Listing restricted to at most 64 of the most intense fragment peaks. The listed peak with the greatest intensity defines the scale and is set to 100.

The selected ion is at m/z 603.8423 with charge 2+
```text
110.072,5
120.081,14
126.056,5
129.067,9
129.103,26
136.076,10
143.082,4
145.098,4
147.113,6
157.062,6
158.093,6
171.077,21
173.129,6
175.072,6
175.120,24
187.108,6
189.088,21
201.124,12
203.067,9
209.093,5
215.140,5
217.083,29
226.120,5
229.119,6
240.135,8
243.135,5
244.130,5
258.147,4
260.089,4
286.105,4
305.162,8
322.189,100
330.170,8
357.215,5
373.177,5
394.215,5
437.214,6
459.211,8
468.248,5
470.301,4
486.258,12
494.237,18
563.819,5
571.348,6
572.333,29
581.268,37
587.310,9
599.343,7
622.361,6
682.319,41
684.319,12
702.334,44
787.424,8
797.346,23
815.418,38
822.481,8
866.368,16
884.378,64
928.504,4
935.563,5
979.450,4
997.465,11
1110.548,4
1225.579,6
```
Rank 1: (+42.01)-QTLSIYQALK
Conf.: 40%
Other contenders: another sequence or form - 60%
Measured neutral mass: 1205.670 Da
Fragment assignments: 129.103: y1-18 | 136.076: imm(Y) | 143.082: a1 | 147.113: y1 | 171.077: b1 | 244.130: a2 | 357.215: a3 | 622.361: y5 | 822.481: y7 | 935.563: y8

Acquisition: The sample was prepared from Homo sapiens. The enzyme used for digestion was trypsin. Spectra from Q Exactive HF.